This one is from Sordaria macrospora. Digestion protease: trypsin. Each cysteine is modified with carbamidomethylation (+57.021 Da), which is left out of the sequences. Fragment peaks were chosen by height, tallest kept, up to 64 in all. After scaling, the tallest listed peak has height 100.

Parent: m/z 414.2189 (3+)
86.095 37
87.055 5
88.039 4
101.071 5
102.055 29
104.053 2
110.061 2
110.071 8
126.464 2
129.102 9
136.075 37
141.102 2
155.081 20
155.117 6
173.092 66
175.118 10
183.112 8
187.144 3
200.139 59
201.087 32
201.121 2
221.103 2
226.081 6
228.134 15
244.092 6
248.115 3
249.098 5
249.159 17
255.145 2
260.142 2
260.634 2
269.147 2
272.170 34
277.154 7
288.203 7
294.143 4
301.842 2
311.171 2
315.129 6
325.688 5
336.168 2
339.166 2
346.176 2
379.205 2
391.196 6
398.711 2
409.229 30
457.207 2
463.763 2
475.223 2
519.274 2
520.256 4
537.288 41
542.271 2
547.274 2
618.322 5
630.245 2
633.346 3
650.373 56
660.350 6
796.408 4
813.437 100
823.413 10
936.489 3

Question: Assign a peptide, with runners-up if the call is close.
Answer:
  AENIYLQHPR	0.99

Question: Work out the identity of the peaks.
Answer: 86.095 = imm. L/I; 87.055 = imm. N; 101.071 = imm. Q; 102.055 = imm. E; 110.071 = imm. H; 136.075 = imm. Y; 173.092 = a(2); 175.118 = y(1); 200.139 = internal NI-CO; 201.087 = b(2); 226.081 = internal EN-H2O; 228.134 = internal NI; 244.092 = internal EN; 249.159 = internal IY-CO; 255.145 = y(2)-NH3; 260.634 = y(4)-NH3++; 269.147 = y(4)++; 272.170 = y(2); 277.154 = internal IY; 315.129 = b(3); 325.688 = y(5)++; 379.205 = internal LQH; 391.196 = internal NIY; 398.711 = y(6)-NH3++; 409.229 = y(3); 463.763 = y(7)++; 519.274 = y(4)-H2O; 520.256 = y(4)-NH3; 537.288 = y(4); 542.271 = internal YLQH; 633.346 = y(5)-NH3; 650.373 = y(5); 796.408 = y(6)-NH3; 813.437 = y(6)

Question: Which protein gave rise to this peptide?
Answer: non-specific serine/threonine protein kinase (SMACR_03448, A0A8S8ZU55), residues 318 to 327.

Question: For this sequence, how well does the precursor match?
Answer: Error -0.9 ppm vs. calculated m/z 414.2193.

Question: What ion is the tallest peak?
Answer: m/z 813.437 corresponds to y(6), i.e. the last 6 residues (YLQHPR), charge 1+.

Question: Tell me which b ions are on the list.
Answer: b2 and b3.